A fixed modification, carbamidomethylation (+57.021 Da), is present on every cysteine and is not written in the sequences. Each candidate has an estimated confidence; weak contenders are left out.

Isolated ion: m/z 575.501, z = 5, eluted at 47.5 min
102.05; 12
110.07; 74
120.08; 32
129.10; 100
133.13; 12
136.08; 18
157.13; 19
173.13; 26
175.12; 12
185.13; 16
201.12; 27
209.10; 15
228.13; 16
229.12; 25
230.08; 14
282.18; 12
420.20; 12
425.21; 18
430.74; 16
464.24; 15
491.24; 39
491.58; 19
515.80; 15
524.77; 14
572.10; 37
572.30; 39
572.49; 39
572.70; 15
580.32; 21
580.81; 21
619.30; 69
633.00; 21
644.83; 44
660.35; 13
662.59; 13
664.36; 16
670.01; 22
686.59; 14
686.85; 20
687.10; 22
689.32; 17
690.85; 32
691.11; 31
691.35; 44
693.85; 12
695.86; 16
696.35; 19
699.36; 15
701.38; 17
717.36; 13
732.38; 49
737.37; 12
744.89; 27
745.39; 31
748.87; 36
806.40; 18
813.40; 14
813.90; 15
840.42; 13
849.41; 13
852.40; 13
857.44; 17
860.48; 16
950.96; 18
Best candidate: INKHNNQQALSHSIEEGLKIQAMNR
How sure: very high, 99%
Runners-up: none found
Share of listed intensity explained: 44% | Protein: E3 ubiquitin-protein ligase RING2 (RNF2, Q99496) | Residues: 131-155 | Order taken from the database: I1-N2, K3-Q8, L10-H12, M23-N24
Interpreted peaks: 175.12 [y1]; 420.20 [y3]; 491.24 [y4]; 619.30 [y5]; 732.38 [y6]; 860.48 [y7]; 430.74 [y7++]; 515.80 [y9++]; 580.32 [y10++]; 644.83 [y11++]; 701.38 [y12++]; 744.89 [y13++]; 633.00 [y17+++]; 228.13 [b2]; 524.77 [b9++]; 491.58 [b13+++]; 950.96 [b17++]; 849.41 [b15-NH3++]; 572.10 [p-NH3^5]; 425.21 [int. LSHS]; 102.05 [imm(E)]; 110.07 [imm(H)]; 572.30 [p-NH3^5 iso1]; 580.81 [y10++ iso1]; 745.39 [y13++ iso1]

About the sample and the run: organism=Homo sapiens. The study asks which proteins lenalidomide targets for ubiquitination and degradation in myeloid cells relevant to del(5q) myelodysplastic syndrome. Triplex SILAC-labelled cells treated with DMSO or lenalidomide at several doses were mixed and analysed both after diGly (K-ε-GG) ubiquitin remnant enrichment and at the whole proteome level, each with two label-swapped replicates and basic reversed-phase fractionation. The sample: extract: whole proteome; method: triplex SILAC (light/medium/heavy), basic reversed-phase fractionation, Q Exactive; silac mix: light lenalidomide 1 uM, medium lenalidomide 10 uM, heavy DMSO; fraction: 13. Cleaved with trypsin. Ions fragmented via HCD.